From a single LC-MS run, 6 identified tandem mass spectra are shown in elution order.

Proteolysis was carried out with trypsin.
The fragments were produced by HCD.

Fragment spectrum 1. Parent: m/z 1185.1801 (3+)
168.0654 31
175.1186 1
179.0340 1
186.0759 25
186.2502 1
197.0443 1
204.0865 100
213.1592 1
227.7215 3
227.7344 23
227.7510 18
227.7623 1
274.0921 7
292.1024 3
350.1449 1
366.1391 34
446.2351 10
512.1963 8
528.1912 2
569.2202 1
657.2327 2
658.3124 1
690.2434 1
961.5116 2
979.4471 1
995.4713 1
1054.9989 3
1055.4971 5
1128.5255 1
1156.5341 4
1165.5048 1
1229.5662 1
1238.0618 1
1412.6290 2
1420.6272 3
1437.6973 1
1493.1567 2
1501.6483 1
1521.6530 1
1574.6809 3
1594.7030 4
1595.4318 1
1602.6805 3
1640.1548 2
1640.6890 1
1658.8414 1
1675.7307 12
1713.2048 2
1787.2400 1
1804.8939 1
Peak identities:
* 175.1186 = y1
* 446.2351 = y4
* 658.3124 = y6
* 979.4471 = y9
* 1412.6290 = y13-NH3
* 168.0654 = oxonium HexNAc-2H2O
* 186.0759 = oxonium HexNAc-H2O
* 204.0865 = oxonium HexNAc
* 366.1391 = oxonium HexHexNAc
* 512.1963 = oxonium HexHexNAcFuc
* 528.1912 = oxonium Hex2HexNAc
* 1054.9989 = Y1²⁺
* 1156.5341 = Y2²⁺
* 1229.5662 = Y2+Fuc²⁺
* 1055.4971 = Y1²⁺ isotope
Rank 1: TVYLHANQTGYPDPSSR with an N-glycan of about 1648 Da, composition not settled - very likely, 90%

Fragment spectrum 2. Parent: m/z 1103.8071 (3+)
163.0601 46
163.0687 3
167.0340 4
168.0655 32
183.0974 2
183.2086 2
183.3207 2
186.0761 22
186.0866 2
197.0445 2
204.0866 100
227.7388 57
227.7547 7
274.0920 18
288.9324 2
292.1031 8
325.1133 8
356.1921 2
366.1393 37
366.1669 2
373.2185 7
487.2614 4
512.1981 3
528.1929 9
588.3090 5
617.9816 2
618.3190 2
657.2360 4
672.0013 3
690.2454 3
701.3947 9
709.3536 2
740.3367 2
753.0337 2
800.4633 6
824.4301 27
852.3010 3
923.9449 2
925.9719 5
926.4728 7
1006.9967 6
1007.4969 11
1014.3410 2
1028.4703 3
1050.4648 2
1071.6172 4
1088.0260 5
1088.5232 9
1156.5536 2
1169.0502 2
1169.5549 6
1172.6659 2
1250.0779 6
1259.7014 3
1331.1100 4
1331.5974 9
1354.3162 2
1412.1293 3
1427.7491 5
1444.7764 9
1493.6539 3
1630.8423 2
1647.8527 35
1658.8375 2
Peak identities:
* 373.2185 = y3
* 487.2614 = y4
* 588.3090 = y5
* 701.3947 = y6
* 800.4633 = y7
* 1071.6172 = y10
* 1172.6659 = y11
* 1259.7014 = y12
* 186.0866 = b2
* 356.1921 = y3-NH3
* 168.0655 = oxonium HexNAc-2H2O
* 186.0761 = oxonium HexNAc-H2O
* 204.0866 = oxonium HexNAc
* 366.1393 = oxonium HexHexNAc
* 528.1929 = oxonium Hex2HexNAc
* 824.4301 = Y1²⁺
* 925.9719 = Y2²⁺
* 1006.9967 = Y3²⁺
* 1088.0260 = Y4²⁺
* 1169.0502 = Y5²⁺
* 1444.7764 = Y0
* 1647.8527 = Y1
* 926.4728 = Y2²⁺ isotope
* 1007.4969 = Y3²⁺ isotope
* 1088.5232 = Y4²⁺ isotope
* 1169.5549 = Y5²⁺ isotope
Rank 1: ANSTGTLVITNPTR carrying about 1865 Da of N-glycan of unsettled composition - very likely, 90%

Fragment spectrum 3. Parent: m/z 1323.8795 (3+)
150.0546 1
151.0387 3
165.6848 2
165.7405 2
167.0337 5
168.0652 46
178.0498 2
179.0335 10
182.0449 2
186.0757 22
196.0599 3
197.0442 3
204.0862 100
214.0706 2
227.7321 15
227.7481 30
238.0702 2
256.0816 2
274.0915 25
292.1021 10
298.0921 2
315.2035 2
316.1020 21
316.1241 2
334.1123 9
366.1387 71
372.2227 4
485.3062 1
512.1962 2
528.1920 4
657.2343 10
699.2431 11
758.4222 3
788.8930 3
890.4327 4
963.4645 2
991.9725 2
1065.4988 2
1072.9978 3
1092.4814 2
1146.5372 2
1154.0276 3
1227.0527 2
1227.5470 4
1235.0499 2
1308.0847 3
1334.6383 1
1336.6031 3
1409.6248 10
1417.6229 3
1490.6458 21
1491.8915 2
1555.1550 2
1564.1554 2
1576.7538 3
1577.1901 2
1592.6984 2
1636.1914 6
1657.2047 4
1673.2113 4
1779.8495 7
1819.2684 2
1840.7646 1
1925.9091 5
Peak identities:
* 315.2035 = y3
* 372.2227 = y4
* 485.3062 = y5
* 758.4222 = y7
* 1334.6383 = y12
* 1092.4814 = b9
* 168.0652 = oxonium HexNAc-2H2O
* 186.0757 = oxonium HexNAc-H2O
* 204.0862 = oxonium HexNAc
* 274.0915 = oxonium NeuAc-H2O
* 292.1021 = oxonium NeuAc
* 366.1387 = oxonium HexHexNAc
* 512.1962 = oxonium HexHexNAcFuc
* 528.1920 = oxonium Hex2HexNAc
* 657.2343 = oxonium HexHexNAcNeuAc
* 788.8930 = Y0²⁺
* 890.4327 = Y1²⁺
* 963.4645 = Y1+Fuc²⁺
* 991.9725 = Y2²⁺
* 1072.9978 = Y3²⁺
* 1154.0276 = Y4²⁺
* 1235.0499 = Y5²⁺
* 1779.8495 = Y1
* 1925.9091 = Y1+Fuc
Rank 1: KN(HexNAc5Hex4Fuc1NeuAc2)STLC(cam)DLC(cam)IGPAK at M+1 - very likely, 90%
Calculated mass: 3967.6318 Da; Matched intensity: 62%

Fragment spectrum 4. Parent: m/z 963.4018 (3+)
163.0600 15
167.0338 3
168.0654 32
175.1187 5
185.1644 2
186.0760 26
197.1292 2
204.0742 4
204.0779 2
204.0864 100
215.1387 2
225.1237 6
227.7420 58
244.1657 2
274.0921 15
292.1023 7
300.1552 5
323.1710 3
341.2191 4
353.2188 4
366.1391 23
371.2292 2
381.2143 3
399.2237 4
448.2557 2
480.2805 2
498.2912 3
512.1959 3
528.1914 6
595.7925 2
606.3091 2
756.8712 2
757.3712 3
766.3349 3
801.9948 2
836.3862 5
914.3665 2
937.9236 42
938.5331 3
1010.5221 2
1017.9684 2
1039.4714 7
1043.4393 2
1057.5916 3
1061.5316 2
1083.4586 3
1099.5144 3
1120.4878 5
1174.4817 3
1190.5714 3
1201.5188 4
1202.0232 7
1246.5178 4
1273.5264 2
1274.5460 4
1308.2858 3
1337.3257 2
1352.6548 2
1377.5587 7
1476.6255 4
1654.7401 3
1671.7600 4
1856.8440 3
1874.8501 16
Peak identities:
* 175.1187 = y1
* 606.3091 = y5
* 766.3349 = y6
* 1043.4393 = y8
* 1174.4817 = y9
* 300.1552 = b3
* 399.2237 = b4
* 498.2912 = b5
* 225.1237 = b2-H2O
* 381.2143 = b4-H2O
* 480.2805 = b5-H2O
* 215.1387 = a2
* 371.2292 = a4
* 168.0654 = oxonium HexNAc-2H2O
* 186.0760 = oxonium HexNAc-H2O
* 204.0864 = oxonium HexNAc
* 366.1391 = oxonium HexHexNAc
* 528.1914 = oxonium Hex2HexNAc
* 836.3862 = Y0²⁺
* 937.9236 = Y1²⁺
* 1039.4714 = Y2²⁺
* 1120.4878 = Y3²⁺
* 1201.5188 = Y4²⁺
* 1671.7600 = Y0
* 1874.8501 = Y1
* 1202.0232 = Y4²⁺ isotope
Rank 1: ELGVVMYNC(cam)SC(cam)LAR with an N-glycan of about 1216 Da, composition not settled - very likely, 90%

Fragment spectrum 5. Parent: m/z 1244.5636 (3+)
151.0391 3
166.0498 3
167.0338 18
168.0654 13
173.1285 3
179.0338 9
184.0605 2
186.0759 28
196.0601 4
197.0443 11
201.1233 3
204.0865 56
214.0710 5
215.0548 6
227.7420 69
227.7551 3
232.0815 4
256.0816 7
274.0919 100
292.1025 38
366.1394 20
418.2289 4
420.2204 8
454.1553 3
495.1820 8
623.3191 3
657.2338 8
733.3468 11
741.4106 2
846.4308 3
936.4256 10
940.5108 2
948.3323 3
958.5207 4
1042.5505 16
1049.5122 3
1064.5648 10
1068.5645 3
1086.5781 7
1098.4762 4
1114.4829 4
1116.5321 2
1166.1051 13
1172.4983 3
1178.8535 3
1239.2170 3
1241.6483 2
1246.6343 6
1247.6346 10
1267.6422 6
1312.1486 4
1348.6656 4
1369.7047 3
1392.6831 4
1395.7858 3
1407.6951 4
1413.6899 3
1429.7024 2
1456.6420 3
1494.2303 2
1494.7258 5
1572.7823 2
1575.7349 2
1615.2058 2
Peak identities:
* 420.2204 = y4
* 733.3468 = y7
* 846.4308 = y8
* 1042.5505 = y10
* 1241.6483 = y12
* 1369.7047 = y13
* 201.1233 = b2
* 958.5207 = b10
* 1086.5781 = b11
* 1395.7858 = b14
* 741.4106 = b8-H2O
* 940.5108 = b10-H2O
* 1068.5645 = b11-H2O
* 173.1285 = a2
* 168.0654 = oxonium HexNAc-2H2O
* 186.0759 = oxonium HexNAc-H2O
* 204.0865 = oxonium HexNAc
* 274.0919 = oxonium NeuAc-H2O
* 292.1025 = oxonium NeuAc
* 366.1394 = oxonium HexHexNAc
* 657.2338 = oxonium HexHexNAcNeuAc
* 1064.5648 = Y0²⁺
* 1166.1051 = Y1²⁺
Rank 1: TVLTGTSVQAQPVLPTDSASR with O-linked sugar of composition HexNAc2Hex2NeuAc3 (+1603.551 Da) (unlocalised) - very likely, 90%

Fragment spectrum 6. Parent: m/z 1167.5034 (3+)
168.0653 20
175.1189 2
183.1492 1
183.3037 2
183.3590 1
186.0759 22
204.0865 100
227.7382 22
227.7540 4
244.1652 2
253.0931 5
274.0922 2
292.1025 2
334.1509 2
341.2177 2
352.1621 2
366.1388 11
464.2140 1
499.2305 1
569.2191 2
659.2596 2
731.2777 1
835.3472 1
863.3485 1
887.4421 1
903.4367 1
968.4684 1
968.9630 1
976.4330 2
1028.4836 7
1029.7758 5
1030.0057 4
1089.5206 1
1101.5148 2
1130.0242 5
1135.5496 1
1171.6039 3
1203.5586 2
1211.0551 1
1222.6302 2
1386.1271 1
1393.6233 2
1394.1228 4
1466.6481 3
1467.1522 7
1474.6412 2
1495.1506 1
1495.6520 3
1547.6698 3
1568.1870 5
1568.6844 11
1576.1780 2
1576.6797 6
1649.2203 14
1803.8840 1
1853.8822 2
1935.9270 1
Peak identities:
* 175.1189 = y1
* 253.0931 = b2
* 352.1621 = b3
* 499.2305 = b4
* 659.2596 = b5
* 863.3485 = b7
* 976.4330 = b8
* 1089.5206 = b9
* 334.1509 = b3-H2O
* 168.0653 = oxonium HexNAc-2H2O
* 186.0759 = oxonium HexNAc-H2O
* 204.0865 = oxonium HexNAc
* 366.1388 = oxonium HexHexNAc
* 1028.4836 = Y1²⁺
* 1101.5148 = Y1+Fuc²⁺
* 1130.0242 = Y2²⁺
* 1211.0551 = Y3²⁺
Rank 1: HDVFC(cam)GFLLC(cam)TNLTR plus an N-glycan near 1648 Da; its composition is open - very likely, 90%